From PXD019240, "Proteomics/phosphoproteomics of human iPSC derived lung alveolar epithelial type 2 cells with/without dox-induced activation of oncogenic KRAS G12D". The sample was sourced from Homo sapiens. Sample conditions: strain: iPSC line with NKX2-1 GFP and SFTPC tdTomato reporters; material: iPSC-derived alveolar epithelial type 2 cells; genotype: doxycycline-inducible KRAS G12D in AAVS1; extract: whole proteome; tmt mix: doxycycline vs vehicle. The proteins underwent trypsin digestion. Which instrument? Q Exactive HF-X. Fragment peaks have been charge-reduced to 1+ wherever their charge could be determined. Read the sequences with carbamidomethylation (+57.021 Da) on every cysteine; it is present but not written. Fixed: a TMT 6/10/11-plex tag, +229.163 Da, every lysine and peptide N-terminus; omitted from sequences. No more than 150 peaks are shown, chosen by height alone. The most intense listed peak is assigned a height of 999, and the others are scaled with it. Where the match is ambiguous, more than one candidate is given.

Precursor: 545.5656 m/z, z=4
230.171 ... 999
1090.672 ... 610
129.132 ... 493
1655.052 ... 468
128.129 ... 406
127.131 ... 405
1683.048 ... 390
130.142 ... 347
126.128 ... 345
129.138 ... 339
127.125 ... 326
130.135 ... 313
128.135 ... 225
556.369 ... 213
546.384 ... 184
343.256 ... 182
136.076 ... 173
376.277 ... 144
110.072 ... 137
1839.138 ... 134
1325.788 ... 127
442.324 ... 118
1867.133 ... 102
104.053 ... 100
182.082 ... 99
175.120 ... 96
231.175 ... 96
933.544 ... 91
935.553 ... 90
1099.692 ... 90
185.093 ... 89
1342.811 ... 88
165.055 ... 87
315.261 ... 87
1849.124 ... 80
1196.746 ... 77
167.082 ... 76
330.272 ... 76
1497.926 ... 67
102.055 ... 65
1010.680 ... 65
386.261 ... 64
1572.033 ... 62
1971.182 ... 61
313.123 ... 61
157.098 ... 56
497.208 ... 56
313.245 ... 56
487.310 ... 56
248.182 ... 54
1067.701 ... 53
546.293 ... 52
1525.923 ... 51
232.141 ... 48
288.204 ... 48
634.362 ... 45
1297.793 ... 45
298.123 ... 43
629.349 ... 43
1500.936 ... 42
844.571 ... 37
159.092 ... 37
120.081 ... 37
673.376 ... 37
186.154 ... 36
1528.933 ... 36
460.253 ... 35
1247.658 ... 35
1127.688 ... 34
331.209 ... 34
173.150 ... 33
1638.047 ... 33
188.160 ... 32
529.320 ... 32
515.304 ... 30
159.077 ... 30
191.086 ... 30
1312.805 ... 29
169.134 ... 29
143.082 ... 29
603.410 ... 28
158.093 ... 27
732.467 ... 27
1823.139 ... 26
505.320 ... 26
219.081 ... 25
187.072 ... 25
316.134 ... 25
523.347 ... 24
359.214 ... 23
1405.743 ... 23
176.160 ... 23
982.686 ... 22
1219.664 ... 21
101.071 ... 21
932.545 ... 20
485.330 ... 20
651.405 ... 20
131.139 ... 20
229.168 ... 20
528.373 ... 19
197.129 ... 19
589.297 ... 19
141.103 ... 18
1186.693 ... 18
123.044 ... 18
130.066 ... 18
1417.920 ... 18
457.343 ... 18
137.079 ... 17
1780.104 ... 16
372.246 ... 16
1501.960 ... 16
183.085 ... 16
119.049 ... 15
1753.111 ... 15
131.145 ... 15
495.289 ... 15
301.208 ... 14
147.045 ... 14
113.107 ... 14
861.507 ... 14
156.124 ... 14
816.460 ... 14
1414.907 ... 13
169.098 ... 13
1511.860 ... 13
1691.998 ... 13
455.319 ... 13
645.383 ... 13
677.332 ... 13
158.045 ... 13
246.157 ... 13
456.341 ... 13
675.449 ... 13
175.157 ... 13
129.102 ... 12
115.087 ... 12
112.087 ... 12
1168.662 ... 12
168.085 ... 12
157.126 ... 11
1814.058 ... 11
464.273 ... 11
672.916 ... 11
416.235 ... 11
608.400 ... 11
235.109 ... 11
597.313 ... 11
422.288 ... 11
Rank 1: IVNPKGEEKPSMY
Confidence: 99%
Mods: only the fixed ones
Molecular formula: C90[13C]12H166N19[15N]3O27S
Calculated monoisotopic mass: 2178.2327 Da
Mass error: +0.3 ppm
Bonds covered: 11 of 12
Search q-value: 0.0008
Protein match: Proteasome activator complex subunit 2 (PSME2, Q9UL46)
Protein positions: 227-239
Protein's organism: Homo sapiens
Residues the ladder does not order: P4-K5
Fragment ions:
E immonium: 102.06
M immonium: 104.05
reporter ion: 126.13
reporter ion: 127.13
reporter ion: 127.13
reporter ion: 128.13
reporter ion: 128.14
reporter ion: 129.13
reporter ion: 129.14
reporter ion: 130.14
reporter ion: 130.14
reporter ion: 131.14
reporter ion: 131.15
Y immonium: 136.08
Y immonium 13C: 137.08
y1: 182.08
y1 13C: 183.09
tag ion: 230.17
tag ion 13C: 231.18
internal PSM-H2O: 298.12
y2: 313.12
a1: 315.26
internal PSM: 316.13
b1: 343.26
b2: 442.32
y4: 497.21
a3: 528.37
b3: 556.37
internal KGEE: 673.38
a5: 982.69
b5: 1010.68
b6: 1067.70
internal PKGEEK: 1127.69
b7: 1196.75
a8: 1297.79
b8: 1325.79
a9: 1655.05
b9: 1683.05
b10: 1780.10
a11: 1839.14
b11-H2O: 1849.12
b11: 1867.13